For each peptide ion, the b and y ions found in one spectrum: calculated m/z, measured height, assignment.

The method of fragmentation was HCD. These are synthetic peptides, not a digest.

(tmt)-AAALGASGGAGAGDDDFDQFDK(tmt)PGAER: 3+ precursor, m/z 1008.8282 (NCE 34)
175.119	25	y1
301.207	29	b1
304.162	3	y2
372.244	39	b2
375.199	2	y3
432.220	6	y4
443.282	58	b3
443.769	100	y6(2+)
501.283	3	y7(2+)
529.273	48	y5
556.366	35	b4
574.817	4	y8(2+)
613.387	35	b5
638.846	27	y9(2+)
684.424	29	b6
696.359	3	y10(2+)
769.894	21	y11(2+)
771.456	15	b7
827.407	13	y12(2+)
828.478	8	b8
884.921	8	y13(2+)
885.499	16	b9
886.531	44	y6
956.536	13	b10
970.945	3	y15(2+)
1001.558	8	y7
1006.463	2	y16(2+)
1013.558	10	b11
1034.974	4	y17(2+)
1084.595	5	b12
1099.003	2	y19(2+)
1127.514	2	y20(2+)
1141.616	3	b13
1148.626	6	y8
1171.030	2	y21(2+)
1235.059	7	y23(2+)
1248.606	2	b22(2+)
1256.643	8	b14
1276.685	10	y9
1291.601	3	y24(2+)
1327.120	2	y25(2+)
1362.639	2	y26(2+)
1371.670	7	b15
1391.712	5	y10
1425.683	6	b26(2+)
1486.697	8	b16
1538.780	5	y11
1653.807	3	y12
1748.792	7	b18
1768.834	3	y13
1940.882	3	y15

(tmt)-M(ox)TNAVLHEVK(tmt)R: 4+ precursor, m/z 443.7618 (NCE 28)
175.119	3	y1
299.854	11	y5(3+)
316.226	3	y3(2+)
337.548	12	y6(3+)
370.571	6	y7(3+)
377.206	4	b1
380.748	9	y4(2+)
394.250	5	y8(3+)
432.265	2	y9(3+)
449.277	57	y5(2+)
478.253	2	b2
505.819	100	y6(2+)
533.309	1	b10(3+)
555.353	30	y7(2+)
590.872	16	y8(2+)
592.296	8	b3
647.893	2	y9(2+)
663.333	14	b4
698.417	2	y10(2+)
762.402	3	b5

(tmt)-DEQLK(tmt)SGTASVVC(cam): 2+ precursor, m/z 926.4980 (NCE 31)
179.048	11	y1
278.117	10	y2
345.197	7	b1
464.217	1	y4
474.240	4	b2
580.340	3	b6(2+)
602.298	4	b3
608.851	3	b7(2+)
659.374	7	b8(2+)
694.893	20	b9(2+)
715.382	3	b4
738.409	47	b10(2+)
787.943	81	b11(2+)
837.477	100	b12(2+)
1072.640	3	b5
1137.614	2	y9
1159.672	2	b6
1317.741	1	b8
1388.779	2	b9

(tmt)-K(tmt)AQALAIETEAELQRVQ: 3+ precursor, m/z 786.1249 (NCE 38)
147.076	7	y1
246.145	2	y2
294.218	3	b1(2+)
329.736	5	b2(2+)
393.766	29	b3(2+)
402.246	4	y3
429.284	51	b4(2+)
485.826	71	b5(2+)
521.345	100	b6(2+)
530.305	7	y4
577.887	27	b7(2+)
587.428	4	b1
642.408	25	b8(2+)
643.389	14	y5
658.465	2	b2
692.932	7	b9(2+)
757.453	8	b10(2+)
772.431	9	y6
792.972	7	b11(2+)
843.468	17	y7
857.561	5	b4
970.645	6	b5
972.511	9	y8
1041.682	7	b6
1073.559	17	y9
1154.766	2	b7
1202.601	18	y10
1315.685	6	y11
1386.722	7	y12
1499.806	2	y13

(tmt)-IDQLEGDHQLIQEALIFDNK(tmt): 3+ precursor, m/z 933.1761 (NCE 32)
343.254	3	b1
376.276	7	y1
458.281	8	b2
490.319	31	y2
569.291	20	b8(2+)
586.340	2	b3
605.346	21	y3
633.320	100	b9(2+)
689.862	84	b10(2+)
699.424	3	b4
746.404	44	b11(2+)
752.414	57	y4
810.433	28	b12(2+)
828.466	7	b5
865.498	39	y5
874.954	41	b13(2+)
885.488	2	b6
899.507	2	y13(2+)
910.473	57	b14(2+)
967.015	23	b15(2+)
978.582	23	y6
1000.515	18	b7
1023.557	7	b16(2+)
1049.619	21	y7
1137.574	10	b8
1154.605	2	b18(2+)
1178.662	14	y8
1265.632	3	b9
1306.720	19	y9
1378.716	3	b10
1419.804	10	y10
1491.800	4	b11
1532.889	5	y11

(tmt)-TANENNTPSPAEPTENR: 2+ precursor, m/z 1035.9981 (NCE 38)
175.119	22	y1
289.162	35	y2
331.218	31	b1
402.255	23	b2
418.204	3	y3
516.298	24	b3
519.252	3	y4
616.305	100	y5
645.341	27	b4
745.348	7	y6
759.383	18	b5
816.385	4	y7
873.426	34	b6
913.437	28	y8
974.474	31	b7
1000.469	4	y9
1097.522	42	y10
1158.559	10	b9
1198.570	7	y11
1312.613	5	y12
1326.649	2	b11
1426.656	4	y13
1455.691	6	b12
1669.741	2	y15

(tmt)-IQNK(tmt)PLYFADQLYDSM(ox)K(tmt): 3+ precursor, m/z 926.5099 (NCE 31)
343.254	15	b1
376.276	15	y1
444.720	2	y5(2+)
471.313	8	b2
471.810	27	b4(2+)
501.262	1	y6(2+)
520.337	2	b5(2+)
523.311	5	y2
576.879	26	b6(2+)
585.356	5	b3
610.343	28	y3
658.411	44	b7(2+)
725.370	19	y4
731.945	37	b8(2+)
767.463	29	b9(2+)
824.977	100	b10(2+)
888.433	33	y5
889.006	71	b11(2+)
942.614	12	b4
945.548	51	b12(2+)
1001.518	12	y6
1027.080	16	b13(2+)
1084.593	35	b14(2+)
1097.087	2	y14(2+)
1128.109	7	b15(2+)
1129.576	14	y7
1152.750	3	b6
1154.108	2	y15(2+)
1201.627	2	b16(2+)
1218.138	5	y16(2+)
1244.603	9	y8
1315.640	6	y9
1462.708	5	y10
1533.919	2	b9
1625.772	2	y11
1648.946	4	b10
1777.005	1	b11
1835.909	2	y13